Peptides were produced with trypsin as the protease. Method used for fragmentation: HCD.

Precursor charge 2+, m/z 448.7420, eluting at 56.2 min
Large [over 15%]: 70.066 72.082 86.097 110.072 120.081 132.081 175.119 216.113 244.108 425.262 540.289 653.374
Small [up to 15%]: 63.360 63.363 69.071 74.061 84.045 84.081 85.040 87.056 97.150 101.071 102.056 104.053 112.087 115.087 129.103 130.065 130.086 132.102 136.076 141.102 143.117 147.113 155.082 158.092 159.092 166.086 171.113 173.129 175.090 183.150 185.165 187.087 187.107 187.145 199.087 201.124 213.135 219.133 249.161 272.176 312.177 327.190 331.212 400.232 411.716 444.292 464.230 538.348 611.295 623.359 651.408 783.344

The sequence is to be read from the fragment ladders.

Neutral precursor mass: 895.469 Da, from m/z 448.7420 at charge 2+.

y series | from C-terminus | start H2O + H+ (19.018):
y1 175.119: +156.101 = R
y2 312.177: +137.058 = H
y3 425.262: +113.085 = L/I
y4 540.289: +115.027 = D
y5 653.374: +113.085 = L/I
What remains between the final y ion and the whole peptide (MH+)? 243.10 = a gap, perhaps D + K, or D + Q, or E + N, or G + W

That gives <gap 243.10>LDLHR; these steps do not settle the rest. Read L as L or I.

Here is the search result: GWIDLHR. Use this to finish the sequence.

243.10: GW, 243.101 by calculation
The peptide's calculated mass is 895.466 Da.

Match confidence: 0.99
Marked peaks:
* 175.119 = y1
* 312.177 = y2
* 425.262 = y3
* 540.289 = y4
* 653.374 = y5
* 327.190 = y5^2
* 244.108 = b2
* 158.092 = y1-NH3
* 411.716 = y6-NH3^2
* 216.113 = a2
* 86.097 = immonium L/I
* 110.072 = immonium H
* 112.087 = immonium R-NH3
* 159.092 = immonium W